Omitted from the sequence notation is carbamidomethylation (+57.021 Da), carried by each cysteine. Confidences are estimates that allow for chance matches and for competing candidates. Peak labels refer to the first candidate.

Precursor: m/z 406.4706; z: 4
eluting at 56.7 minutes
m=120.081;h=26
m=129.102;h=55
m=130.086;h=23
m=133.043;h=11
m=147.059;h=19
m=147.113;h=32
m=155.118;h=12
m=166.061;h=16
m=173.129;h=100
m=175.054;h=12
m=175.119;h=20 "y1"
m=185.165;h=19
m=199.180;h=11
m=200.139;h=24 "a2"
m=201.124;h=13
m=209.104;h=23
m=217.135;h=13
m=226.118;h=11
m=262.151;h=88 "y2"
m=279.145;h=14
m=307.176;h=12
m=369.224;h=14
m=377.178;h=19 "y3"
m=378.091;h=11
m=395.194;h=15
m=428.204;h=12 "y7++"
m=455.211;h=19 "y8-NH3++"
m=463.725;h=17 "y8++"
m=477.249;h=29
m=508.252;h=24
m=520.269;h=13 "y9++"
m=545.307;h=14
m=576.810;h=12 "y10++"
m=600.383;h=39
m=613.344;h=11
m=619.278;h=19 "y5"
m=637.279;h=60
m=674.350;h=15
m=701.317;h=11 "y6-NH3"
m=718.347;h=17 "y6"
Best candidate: NLDKLIAHVNQDSR, near certain, 99%
Elemental formula: C68H115N23O23
Explained intensity: 29%
Cleavages seen: 9 of 13
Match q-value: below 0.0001

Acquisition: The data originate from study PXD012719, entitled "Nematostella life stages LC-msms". The material is from Nematostella vectensis. Enzyme: trypsin. Spectra were recorded on Q Exactive using HCD fragmentation.